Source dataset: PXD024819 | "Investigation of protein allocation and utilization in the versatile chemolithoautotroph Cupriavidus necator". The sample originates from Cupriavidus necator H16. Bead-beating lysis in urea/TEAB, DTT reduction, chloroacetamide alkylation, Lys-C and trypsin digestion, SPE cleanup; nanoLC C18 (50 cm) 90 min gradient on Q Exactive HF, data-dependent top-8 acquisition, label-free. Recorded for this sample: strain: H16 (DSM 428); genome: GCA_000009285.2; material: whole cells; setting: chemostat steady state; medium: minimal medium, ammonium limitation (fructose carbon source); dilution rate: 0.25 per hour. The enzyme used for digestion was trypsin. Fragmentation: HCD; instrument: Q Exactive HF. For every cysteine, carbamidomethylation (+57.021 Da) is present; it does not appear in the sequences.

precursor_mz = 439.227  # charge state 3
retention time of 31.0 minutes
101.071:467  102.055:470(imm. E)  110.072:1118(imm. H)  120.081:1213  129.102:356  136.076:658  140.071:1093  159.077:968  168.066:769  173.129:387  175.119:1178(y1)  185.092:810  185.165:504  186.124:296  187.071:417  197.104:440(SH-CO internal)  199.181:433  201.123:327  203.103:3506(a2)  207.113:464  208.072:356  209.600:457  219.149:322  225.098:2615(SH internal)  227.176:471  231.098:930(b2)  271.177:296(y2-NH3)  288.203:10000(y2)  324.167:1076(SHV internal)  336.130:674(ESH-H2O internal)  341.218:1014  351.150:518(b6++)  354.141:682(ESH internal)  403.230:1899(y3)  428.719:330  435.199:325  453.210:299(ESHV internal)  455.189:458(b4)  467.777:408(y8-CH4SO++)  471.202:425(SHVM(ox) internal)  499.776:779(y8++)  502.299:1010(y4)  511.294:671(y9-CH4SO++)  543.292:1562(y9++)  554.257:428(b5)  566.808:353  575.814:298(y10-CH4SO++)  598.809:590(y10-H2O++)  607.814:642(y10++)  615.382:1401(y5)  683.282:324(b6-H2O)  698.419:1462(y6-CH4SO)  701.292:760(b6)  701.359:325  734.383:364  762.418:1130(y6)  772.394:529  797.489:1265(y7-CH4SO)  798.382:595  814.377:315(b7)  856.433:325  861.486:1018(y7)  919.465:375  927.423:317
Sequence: TESHVM(ox)LVDLR
Conf.: 0.99
Monoisotopic mass: 1314.6602 Da | Intensity explained: 72% | Bonds covered: 10 of 10 | Protein's organism: Cupriavidus necator | Measured neutral mass: 1314.659 Da | Order not fixed by the main ion series: none